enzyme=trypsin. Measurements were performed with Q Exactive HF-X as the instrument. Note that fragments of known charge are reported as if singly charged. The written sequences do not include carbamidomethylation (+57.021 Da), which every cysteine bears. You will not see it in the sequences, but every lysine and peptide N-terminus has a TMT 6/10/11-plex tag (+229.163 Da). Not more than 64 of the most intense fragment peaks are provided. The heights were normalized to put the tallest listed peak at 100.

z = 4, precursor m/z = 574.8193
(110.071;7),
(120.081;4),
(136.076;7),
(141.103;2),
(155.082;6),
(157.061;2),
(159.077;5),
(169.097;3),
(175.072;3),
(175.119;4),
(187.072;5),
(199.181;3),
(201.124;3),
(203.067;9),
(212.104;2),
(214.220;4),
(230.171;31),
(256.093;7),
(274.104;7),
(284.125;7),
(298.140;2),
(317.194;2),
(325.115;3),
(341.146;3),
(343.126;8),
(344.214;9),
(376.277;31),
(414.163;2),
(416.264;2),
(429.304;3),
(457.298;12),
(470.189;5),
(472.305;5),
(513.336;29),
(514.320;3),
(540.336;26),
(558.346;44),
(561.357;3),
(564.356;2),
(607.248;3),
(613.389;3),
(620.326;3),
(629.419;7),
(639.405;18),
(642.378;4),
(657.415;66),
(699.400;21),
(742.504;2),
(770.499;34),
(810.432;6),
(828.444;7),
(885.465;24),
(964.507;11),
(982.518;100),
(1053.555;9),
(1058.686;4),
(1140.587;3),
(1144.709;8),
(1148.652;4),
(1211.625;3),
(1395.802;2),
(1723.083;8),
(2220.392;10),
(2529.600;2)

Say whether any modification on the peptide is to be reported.
Nope.

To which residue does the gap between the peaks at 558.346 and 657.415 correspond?
Gap: 99.069 | Match: valine (V) | Residue mass: 99.068

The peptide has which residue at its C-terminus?
K, that is, lysine.

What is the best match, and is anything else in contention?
{"NLTVILSDASAPGEGEHK": "almost certain"}

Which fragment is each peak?
376.28 → y_1 +K
513.34 → y_2 +H
642.38 → y_3 +E
699.40 → y_4 +G
828.44 → y_5 +E
885.47 → y_6 +G
982.52 → y_7 +P
1053.56 → y_8 +A
1140.59 → y_9 +S
1211.63 → y_10 +A
344.21 → b_1 +N
457.30 → b_2 +L
558.35 → b_3 +T
657.42 → b_4 +V
770.50 → b_5 +I
810.43 → y_5-H2O
964.51 → y_7-H2O
540.34 → b_3-H2O
639.41 → b_4-H2O
429.30 → a_2
629.42 → a_4
742.50 → a_5
141.10 → int(AP-CO)
155.08 → int(PG)
159.08 → int(AS)
169.10 → int(AP)
175.07 → int(SD-CO)
187.07 → int(DA)
201.12 → int(TV)
203.07 → int(SD)
256.09 → int(SDA-H2O)
274.10 → int(SDA)
284.13 → int(PGE)
341.15 → int(PGEG)
470.19 → int(PGEGE)
607.25 → int(PGEGEH)
110.07 → immonium H
230.17 → tag ion

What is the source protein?
5'-3' exoribonuclease 2 (XRN2, Q9H0D6), residues 190 to 207.

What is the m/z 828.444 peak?
The ion observed at m/z 828.444 is y_5. It represents the last 5 residues (EGEHK), charge 1+.